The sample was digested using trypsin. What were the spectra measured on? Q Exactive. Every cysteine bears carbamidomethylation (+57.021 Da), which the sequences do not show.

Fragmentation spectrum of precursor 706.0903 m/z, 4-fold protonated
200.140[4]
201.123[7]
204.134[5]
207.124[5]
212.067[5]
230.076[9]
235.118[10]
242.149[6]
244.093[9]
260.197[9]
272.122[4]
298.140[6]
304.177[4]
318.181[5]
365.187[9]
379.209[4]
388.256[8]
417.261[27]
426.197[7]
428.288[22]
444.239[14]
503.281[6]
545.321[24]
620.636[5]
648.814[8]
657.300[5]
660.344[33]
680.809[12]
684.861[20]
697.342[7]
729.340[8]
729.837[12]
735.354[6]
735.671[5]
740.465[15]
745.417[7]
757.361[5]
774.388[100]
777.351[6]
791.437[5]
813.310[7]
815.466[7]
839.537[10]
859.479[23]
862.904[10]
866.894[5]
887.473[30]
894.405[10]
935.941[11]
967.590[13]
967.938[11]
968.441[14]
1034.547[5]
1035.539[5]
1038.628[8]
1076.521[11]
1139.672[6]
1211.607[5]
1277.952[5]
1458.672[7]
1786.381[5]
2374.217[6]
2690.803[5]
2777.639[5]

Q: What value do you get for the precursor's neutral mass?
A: 2820.332 Da, calculated as (m/z − 1.00728) × 4.

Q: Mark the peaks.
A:
260.20,y2
388.26,y3
503.28,y4
745.42,y6
1076.52,y9
680.81,y11 2+
729.34,y12 2+
894.41,y15 2+
967.94,y16 2+
304.18,b2
417.26,b3
545.32,b4
660.34,b5
774.39,b6
887.47,b7
444.24,b7 2+
1034.55,b8
648.81,y11-CH4SO 2+
697.34,y12-CH4SO 2+
935.94,y16-CH4SO 2+
757.36,b6-NH3
859.48,a7
207.12,int(PH-CO)
230.08,int(DN)
235.12,int(PH)
242.15,int(IQ)
244.09,int(QD)
318.18,int(IFG)
729.84,y12 2+ M+1
968.44,y16 2+ M+1

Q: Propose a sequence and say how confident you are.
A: RFIQDNIFGICPHM(ox)TDDNKDQLK [99%]

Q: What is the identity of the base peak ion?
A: The m/z 774.388 peak is b6, meaning the first 6 residues (RFIQDN), charge 1+.

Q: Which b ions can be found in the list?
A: b2, b3, b4, b5, b6, b7 and b8.

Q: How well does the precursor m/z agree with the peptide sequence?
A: Theoretical m/z 706.0904; mass error -0.1 ppm.